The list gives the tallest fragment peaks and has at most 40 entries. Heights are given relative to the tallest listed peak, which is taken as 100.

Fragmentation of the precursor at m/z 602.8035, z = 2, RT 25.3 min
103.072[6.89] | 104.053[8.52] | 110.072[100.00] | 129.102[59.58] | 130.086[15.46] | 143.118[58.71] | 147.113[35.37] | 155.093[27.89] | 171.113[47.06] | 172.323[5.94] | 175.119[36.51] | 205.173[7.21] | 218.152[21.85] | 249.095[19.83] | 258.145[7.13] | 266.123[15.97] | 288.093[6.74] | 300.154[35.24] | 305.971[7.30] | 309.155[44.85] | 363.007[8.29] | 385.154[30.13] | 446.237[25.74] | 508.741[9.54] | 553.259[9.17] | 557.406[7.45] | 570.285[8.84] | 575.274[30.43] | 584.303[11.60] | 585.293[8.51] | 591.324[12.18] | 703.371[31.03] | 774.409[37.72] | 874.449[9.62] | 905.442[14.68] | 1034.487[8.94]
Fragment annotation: y1 (175.119), y4 (446.237), y5 (575.274), y6 (703.371), y7 (774.409), y8 (905.442), y9 (1034.487), b2 (171.113), b3 (300.154), y9-H2O(2+) (508.741), a2 (143.118), int(KE) (258.145), immonium M (104.053)
Best hit: GIEMAKESPSR (prob. 99%)
Formula: C49H85N15O18S; Precursor error: +0.6 ppm; Backbone bonds with an ion: 7 of 10; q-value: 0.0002; Protein match: L-2-hydroxyglutarate dehydrogenase, mitochondrial (L2HGDH, Q9H9P8); Residues: 221-231; Taxon: Homo sapiens; Measured neutral mass: 1203.592 Da; Order not shown by the fragments: G1-I2, S8-S10

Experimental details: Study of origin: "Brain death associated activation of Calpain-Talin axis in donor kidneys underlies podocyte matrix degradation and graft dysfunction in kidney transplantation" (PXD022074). The sample was taken from Homo sapiens. Digestion enzyme: trypsin. Instrument used: Q Exactive HF.